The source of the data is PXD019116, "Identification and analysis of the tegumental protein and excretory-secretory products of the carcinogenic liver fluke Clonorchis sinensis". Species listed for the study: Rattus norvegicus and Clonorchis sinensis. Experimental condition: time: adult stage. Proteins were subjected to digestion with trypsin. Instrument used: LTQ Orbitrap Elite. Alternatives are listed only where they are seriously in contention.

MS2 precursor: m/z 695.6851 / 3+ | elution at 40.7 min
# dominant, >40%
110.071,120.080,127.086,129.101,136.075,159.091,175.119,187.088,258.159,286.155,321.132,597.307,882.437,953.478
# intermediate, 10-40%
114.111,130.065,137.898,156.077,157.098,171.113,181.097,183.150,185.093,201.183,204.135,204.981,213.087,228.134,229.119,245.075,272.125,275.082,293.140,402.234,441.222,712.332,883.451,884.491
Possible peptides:
* VWYGIGVDELAGLDGVHER [highly likely]
Modifications: none; Calculated mass: 2084.0327 Da; Error: +0.4 ppm; Backbone bonds with an ion: 7 of 18; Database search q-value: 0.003; Observed mass: 2084.033 Da; Termini: one end was not made by the enzyme
Peak assignments: 110.071 = imm H | 129.101 = GV-CO internal | 136.075 = imm Y | 157.098 = GV internal | 159.091 = imm W | 171.113 = GI internal | 175.119 = y(1) | 228.134 = GIG internal | 229.119 = LD internal | 245.075 = DE internal | 258.159 = a(2) | 272.125 = GVD internal | 286.155 = b(2) | 441.222 = y(3) | 597.307 = y(5) | 712.332 = y(6) | 882.437 = y(8) | 953.478 = y(9)